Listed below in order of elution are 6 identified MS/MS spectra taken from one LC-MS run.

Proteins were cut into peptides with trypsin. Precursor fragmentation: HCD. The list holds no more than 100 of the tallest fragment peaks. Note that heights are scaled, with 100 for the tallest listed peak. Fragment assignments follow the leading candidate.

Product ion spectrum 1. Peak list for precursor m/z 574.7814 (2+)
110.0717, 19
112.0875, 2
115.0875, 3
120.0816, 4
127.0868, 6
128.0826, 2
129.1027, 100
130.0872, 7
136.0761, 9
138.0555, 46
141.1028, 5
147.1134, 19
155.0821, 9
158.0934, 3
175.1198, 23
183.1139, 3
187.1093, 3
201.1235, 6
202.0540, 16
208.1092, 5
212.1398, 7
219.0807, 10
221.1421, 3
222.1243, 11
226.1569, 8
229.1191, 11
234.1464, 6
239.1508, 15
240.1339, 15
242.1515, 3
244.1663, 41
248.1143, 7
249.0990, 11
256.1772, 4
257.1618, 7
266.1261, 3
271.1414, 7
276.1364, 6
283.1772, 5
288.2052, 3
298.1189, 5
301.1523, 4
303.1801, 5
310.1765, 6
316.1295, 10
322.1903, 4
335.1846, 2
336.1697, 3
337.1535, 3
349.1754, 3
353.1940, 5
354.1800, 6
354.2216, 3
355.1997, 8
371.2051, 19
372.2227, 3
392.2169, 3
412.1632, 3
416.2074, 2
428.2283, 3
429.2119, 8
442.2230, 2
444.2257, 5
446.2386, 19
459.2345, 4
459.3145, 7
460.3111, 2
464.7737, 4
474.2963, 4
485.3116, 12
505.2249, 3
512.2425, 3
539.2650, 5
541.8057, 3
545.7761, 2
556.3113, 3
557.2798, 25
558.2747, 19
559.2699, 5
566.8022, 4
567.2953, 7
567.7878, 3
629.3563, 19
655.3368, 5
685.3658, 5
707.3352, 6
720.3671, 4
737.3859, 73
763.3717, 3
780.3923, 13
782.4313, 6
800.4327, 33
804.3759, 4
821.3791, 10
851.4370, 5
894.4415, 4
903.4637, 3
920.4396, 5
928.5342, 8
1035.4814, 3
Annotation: 147.1134 (y1 +K); 234.1464 (y2 +S); 392.2169 (y4 +SA); 707.3352 (y7 +SNN); 821.3791 (y8 +N); 920.4396 (y9 +V); 1035.4814 (y10 +D); 229.1191 (b2 +LD); 129.1027 (y1-H2O); 130.0872 (y1-NH3); 310.1765 (b3-H2O); 512.2425 (b5-NH3); 201.1235 (a2)
Proposed peptides: {"LDVNSNNSASK": 0.90}

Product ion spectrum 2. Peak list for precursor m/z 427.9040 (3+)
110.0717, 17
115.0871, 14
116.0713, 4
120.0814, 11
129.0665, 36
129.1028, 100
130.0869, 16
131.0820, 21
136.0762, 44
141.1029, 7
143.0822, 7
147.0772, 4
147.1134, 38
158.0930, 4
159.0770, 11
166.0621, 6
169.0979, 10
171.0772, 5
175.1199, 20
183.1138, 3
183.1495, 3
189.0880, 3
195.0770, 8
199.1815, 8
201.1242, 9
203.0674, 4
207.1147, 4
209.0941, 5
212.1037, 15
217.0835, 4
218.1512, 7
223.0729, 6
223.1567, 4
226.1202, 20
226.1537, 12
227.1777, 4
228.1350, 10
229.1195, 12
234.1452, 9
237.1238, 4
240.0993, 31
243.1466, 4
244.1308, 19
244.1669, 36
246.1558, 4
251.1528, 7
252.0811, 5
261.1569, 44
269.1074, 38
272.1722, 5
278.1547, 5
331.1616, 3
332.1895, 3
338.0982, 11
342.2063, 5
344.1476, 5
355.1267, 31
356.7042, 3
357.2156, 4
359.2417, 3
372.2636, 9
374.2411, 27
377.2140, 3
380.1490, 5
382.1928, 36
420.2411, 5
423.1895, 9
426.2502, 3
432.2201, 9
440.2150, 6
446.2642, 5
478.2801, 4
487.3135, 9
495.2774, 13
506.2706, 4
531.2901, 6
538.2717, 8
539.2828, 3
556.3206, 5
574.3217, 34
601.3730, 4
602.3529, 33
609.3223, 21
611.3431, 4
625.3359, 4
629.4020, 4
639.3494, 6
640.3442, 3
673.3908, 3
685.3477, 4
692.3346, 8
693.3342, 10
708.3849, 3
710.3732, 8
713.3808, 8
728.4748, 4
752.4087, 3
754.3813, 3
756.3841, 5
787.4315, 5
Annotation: 147.1134 (y1 +K); 244.1669 (y2 +P); 372.2636 (y3 +K); 574.3217 (y5 +SD); 673.3908 (y6 +V); 787.4315 (y7 +N); 269.1074 (b2 +MH); 382.1928 (b3 +L); 495.2774 (b4 +I); 609.3223 (b5 +N); 708.3849 (b6 +V); 129.1028 (y1-H2O); 130.0869 (y1-NH3); 226.1537 (y2-H2O); 331.1616 (internal SDK); 478.2801 (internal HLIN); 110.0717 (imm H)
Proposed peptides: {"MHLINVSDKPK": 0.99}

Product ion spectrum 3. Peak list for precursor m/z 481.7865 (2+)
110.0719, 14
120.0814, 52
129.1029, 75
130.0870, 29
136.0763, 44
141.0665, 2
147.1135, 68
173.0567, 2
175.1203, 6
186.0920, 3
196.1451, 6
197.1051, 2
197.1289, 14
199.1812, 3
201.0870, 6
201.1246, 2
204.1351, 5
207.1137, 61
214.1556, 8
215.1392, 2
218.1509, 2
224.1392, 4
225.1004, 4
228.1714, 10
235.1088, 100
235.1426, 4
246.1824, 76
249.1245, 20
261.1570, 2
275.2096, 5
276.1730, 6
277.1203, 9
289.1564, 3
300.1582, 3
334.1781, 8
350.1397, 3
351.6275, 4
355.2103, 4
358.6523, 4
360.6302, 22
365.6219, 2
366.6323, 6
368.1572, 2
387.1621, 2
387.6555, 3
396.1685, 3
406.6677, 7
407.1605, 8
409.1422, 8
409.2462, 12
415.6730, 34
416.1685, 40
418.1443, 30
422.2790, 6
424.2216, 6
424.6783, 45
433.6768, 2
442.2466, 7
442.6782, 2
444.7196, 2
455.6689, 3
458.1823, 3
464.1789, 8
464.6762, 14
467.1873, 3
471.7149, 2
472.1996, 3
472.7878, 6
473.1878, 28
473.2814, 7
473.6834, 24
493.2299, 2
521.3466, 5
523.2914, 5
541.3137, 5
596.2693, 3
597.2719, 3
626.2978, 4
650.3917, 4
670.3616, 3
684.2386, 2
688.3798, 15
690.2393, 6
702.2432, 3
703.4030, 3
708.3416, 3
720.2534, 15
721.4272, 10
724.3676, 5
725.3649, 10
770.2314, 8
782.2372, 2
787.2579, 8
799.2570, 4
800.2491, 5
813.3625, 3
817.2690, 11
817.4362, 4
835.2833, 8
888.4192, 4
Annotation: 147.1135 (y1 +K); 275.2096 (y2 +K); 422.2790 (y3 +F); 521.3466 (y4 +V); 650.3917 (y5 +E); 721.4272 (y6 +A); 688.3798 (b6); 129.1029 (y1-H2O); 130.0870 (y1-NH3); 409.2462 (y7-NH3++); 224.1392 (b2-H2O); 424.2216 (b4-H2O); 523.2914 (b5-H2O); 670.3616 (b6-H2O); 214.1556 (a2); 472.7878 (precursor-H2O++); 473.2814 (precursor-NH3++); 300.1582 (internal AEV); 120.0814 (imm F)
Proposed peptides: {"QLAEVFKK": 0.99}

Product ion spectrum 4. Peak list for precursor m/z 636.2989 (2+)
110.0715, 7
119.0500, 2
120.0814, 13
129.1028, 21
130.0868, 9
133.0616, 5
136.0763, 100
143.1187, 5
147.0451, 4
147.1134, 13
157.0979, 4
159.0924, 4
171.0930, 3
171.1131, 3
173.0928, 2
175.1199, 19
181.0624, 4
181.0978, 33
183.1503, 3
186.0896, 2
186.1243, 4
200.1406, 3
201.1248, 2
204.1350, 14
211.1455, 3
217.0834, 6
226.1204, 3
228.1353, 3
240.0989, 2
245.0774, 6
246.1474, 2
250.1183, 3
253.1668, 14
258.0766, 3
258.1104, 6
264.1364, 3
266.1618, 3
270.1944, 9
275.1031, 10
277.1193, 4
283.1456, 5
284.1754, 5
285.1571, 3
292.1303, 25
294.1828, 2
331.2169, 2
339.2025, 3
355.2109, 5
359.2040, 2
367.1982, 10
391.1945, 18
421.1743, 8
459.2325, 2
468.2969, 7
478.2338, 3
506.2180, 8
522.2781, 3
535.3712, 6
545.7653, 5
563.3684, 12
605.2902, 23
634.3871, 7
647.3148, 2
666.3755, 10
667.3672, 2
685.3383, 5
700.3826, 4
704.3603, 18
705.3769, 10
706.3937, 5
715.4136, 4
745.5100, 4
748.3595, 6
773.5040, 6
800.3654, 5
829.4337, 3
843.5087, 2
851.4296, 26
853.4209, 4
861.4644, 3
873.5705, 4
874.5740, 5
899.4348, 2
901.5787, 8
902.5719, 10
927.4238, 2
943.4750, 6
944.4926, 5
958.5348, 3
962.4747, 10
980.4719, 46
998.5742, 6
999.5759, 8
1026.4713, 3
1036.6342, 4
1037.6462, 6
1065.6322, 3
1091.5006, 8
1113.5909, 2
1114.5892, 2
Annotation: 175.1199 (y1 +R); 391.1945 (y3 +SE); 506.2180 (y4 +D); 605.2902 (y5 +V); 704.3603 (y6 +V); 851.4296 (y7 +F); 980.4719 (y8 +E); 292.1303 (b2 +YQ); 421.1743 (b3 +E); 1091.5006 (y9-NH3); 545.7653 (y9-H2O++); 275.1031 (b2-NH3); 264.1364 (a2); 217.0834 (internal SE); 240.0989 (internal QE-H2O); 258.1104 (internal QE); 277.1193 (internal EF); 120.0814 (imm F); 136.0763 (imm Y)
Proposed peptides: {"YQEFVVDSER": 0.99}

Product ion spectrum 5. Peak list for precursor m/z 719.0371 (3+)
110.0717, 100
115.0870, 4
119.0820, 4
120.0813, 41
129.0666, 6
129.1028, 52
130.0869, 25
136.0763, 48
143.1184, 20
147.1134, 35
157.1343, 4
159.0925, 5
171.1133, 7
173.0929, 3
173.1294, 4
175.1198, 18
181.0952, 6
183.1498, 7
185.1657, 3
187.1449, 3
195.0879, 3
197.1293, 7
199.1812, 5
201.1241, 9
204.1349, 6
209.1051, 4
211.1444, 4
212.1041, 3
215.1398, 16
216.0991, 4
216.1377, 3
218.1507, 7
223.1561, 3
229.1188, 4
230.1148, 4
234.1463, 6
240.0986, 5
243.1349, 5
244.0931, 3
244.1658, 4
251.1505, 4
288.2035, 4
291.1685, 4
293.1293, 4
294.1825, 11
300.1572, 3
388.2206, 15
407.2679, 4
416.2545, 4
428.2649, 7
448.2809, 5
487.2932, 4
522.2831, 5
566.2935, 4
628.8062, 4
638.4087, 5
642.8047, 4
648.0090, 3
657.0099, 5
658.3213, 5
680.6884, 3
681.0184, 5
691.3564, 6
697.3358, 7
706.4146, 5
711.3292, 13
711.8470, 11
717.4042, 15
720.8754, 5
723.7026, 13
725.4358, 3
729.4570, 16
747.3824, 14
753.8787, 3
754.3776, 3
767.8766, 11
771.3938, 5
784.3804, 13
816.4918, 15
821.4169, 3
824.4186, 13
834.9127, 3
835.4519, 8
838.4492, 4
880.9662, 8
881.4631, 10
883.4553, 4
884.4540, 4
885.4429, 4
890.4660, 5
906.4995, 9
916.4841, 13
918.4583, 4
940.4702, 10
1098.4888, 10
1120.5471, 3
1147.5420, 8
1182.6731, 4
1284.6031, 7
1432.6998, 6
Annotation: 147.1134 (y1 +K); 204.1349 (y2 +G); 291.1685 (y3 +S); 388.2206 (y4 +P); 487.2932 (y5 +V); 838.4492 (y8 +DHV); 784.3804 (b8); 883.4553 (b9 +V); 940.4702 (b10 +G); 1432.6998 (b14); 834.9127 (b16++ +HV); 884.4540 (b17++ +V); 129.1028 (y1-H2O); 130.0869 (y1-NH3); 821.4169 (y8-NH3); 110.0717 (imm H); 136.0763 (imm Y)
Proposed peptides: {"RPGLGGMDVGYTIDHVVPSGK": 0.99}

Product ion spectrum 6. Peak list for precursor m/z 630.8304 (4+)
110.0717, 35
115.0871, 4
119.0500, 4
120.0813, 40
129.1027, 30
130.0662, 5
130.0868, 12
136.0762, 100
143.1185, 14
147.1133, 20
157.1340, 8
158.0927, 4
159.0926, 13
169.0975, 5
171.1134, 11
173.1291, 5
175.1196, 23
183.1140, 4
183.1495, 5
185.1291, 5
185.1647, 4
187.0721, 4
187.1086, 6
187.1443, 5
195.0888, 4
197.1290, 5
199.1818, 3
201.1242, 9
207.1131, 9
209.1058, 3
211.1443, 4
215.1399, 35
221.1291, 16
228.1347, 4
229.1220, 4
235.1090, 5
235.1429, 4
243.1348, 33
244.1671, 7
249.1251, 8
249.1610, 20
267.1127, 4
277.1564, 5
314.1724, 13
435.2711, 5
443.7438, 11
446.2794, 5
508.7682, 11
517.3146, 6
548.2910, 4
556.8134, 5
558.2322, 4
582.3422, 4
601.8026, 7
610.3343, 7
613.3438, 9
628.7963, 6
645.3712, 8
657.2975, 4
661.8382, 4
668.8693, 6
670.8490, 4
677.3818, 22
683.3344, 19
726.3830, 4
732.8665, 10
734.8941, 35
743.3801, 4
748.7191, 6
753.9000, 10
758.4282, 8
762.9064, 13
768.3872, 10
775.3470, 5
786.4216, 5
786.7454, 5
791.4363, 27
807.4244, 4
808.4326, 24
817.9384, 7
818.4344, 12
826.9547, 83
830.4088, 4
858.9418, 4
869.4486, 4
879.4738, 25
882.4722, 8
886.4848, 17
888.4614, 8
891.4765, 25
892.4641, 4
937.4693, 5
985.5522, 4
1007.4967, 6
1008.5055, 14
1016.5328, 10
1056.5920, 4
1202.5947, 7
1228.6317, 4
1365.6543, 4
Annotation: 175.1196 (y1 +R); 446.2794 (y4 +TVA); 517.3146 (y5 +A); 645.3712 (y6 +Q); 808.4326 (y7 +Y); 879.4738 (y8 +A); 1016.5328 (y9 +H); 508.7682 (y9++); 1202.5947 (y11 +GE); 601.8026 (y11++); 1365.6543 (y12 +Y); 683.3344 (y12++); 732.8665 (y13++ +V); 768.3872 (y14++ +A); 748.7191 (y20+++); 786.4216 (y21+++ +L); 277.1564 (b2 +YL); 548.2910 (b4 +DR); 758.4282 (b6 +PL); 886.4848 (b7 +Q); 443.7438 (b7++); 985.5522 (b8 +V); 1056.5920 (b9 +A); 158.0927 (y1-NH3); 314.1724 (b5-H2O++); 869.4486 (b7-NH3); 249.1610 (a2); 110.0717 (imm H); 136.0762 (imm Y)
Proposed peptides: {"YLDRPLQVAVYGEHAYQATVAR": 0.99}